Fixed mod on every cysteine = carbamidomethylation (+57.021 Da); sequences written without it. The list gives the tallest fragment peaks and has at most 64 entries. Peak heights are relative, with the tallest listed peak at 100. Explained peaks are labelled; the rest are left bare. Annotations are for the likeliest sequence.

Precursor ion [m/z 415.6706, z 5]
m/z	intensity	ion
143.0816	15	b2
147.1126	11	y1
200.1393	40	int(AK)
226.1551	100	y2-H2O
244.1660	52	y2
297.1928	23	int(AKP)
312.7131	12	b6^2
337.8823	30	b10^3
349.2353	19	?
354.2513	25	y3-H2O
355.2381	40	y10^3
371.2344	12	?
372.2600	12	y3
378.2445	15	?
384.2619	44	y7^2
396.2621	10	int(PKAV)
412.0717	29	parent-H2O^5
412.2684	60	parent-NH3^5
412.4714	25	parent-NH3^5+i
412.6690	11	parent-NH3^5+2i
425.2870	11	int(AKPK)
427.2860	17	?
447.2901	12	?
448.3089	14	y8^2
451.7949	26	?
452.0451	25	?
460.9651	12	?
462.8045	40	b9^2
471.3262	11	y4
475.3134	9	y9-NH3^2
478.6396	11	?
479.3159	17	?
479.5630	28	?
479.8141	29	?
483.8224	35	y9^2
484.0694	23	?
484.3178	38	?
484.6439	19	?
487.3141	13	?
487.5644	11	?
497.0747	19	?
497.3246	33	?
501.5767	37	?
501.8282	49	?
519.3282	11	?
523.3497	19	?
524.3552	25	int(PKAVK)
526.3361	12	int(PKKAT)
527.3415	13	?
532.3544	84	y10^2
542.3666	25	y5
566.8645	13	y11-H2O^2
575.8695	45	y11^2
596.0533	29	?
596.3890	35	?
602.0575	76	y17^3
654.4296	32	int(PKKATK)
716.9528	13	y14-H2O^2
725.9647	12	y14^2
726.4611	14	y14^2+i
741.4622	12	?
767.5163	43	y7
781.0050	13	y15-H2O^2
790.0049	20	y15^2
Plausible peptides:
#1 AAKPKKATKSPAKPKAVKPK (99%)
Elemental formula: C95H172N28O23
Calculated mass: 2073.3150 Da
Share of listed intensity explained: 65%
Bond coverage: 14 of 19
Taxon: Homo sapiens
Order taken from the database: P4-K5, A7-K9, P14-K15

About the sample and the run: The analysed material came from Homo sapiens. Experimental condition: material: breast milk. Note that fragmentation was by HCD.